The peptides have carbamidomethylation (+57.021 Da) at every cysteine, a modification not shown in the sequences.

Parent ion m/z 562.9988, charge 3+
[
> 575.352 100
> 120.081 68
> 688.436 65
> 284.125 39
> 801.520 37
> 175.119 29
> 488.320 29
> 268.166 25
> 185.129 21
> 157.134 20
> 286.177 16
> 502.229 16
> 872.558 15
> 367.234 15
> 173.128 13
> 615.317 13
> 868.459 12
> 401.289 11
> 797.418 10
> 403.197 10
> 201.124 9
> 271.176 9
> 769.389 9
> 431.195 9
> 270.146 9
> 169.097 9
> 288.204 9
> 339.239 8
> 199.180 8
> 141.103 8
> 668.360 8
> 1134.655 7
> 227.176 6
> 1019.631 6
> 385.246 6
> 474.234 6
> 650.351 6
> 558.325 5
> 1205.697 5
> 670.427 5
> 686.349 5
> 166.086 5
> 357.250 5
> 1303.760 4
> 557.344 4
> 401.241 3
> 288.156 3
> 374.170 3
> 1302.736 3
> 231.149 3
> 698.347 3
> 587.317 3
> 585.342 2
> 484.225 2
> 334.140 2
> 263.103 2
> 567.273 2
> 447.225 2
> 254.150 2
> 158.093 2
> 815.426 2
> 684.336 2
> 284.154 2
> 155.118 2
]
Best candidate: LATVPADFALLSSLLR
Conf.: firm
Calculated mass: 1685.9716 Da | Precursor error: +1.8 ppm | Bonds covered: 14 of 15 | Source protein: Leucine-rich repeat-containing protein 40 (Lrrc40, Q9CRC8) | Organism: Mus musculus | Precursor neutral mass: 1685.975 Da | Order not shown by the fragments: L1-A2
Marked peaks:
[
> 575.352 100 = y5
> 120.081 68 = Imm-F
> 688.436 65 = y6
> 284.125 39 = PAD internal
> 801.520 37 = y7
> 175.119 29 = y1
> 488.320 29 = y4
> 268.166 25 = b3-H2O
> 185.129 21 = b2
> 157.134 20 = a2
> 286.177 16 = b3
> 502.229 16 = PADFA internal
> 872.558 15 = y8
> 367.234 15 = b4-H2O
> 173.128 13 = TV-CO internal
> 615.317 13 = PADFAL internal
> 868.459 12 = b9-H2O
> 401.289 11 = y3
> 797.418 10 = b8-H2O
> 403.197 10 = ?
> 201.124 9 = TV internal
> 271.176 9 = y2-NH3
> 769.389 9 = ?
> 431.195 9 = PADF internal
> 270.146 9 = LSS-H2O internal
> 169.097 9 = PA internal
> 288.204 9 = y2
> 339.239 8 = ?
> 199.180 8 = LL-CO internal
> 141.103 8 = PA-CO internal
> 668.360 8 = b7
> 1134.655 7 = y10
> 227.176 6 = LL internal
> 1019.631 6 = y9
> 385.246 6 = b4
> 474.234 6 = ?
> 650.351 6 = b7-H2O
> 558.325 5 = y5-NH3
> 1205.697 5 = y11
> 670.427 5 = y6-H2O
> 686.349 5 = ?
> 166.086 5 = ?
> 357.250 5 = a4
> 1303.760 4 = ?
> 557.344 4 = y5-H2O
> 401.241 3 = LLSS internal
> 288.156 3 = LSS internal
> 374.170 3 = ?
> 1302.736 3 = y12
> 231.149 3 = ?
> 698.347 3 = ?
> 587.317 3 = ?
> 585.342 2 = ?
> 484.225 2 = ?
> 334.140 2 = ADF internal
> 263.103 2 = DF internal
> 567.273 2 = ?
> 447.225 2 = DFAL internal
> 254.150 2 = ?
> 158.093 2 = y1-NH3
> 815.426 2 = b8
> 684.336 2 = ?
> 284.154 2 = ?
> 155.118 2 = ?
]

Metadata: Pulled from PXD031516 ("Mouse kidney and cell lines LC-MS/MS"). The sample was sourced from Mus musculus. Recorded for this sample: genotype: wild type. Digestion: trypsin. Ions fragmented via HCD.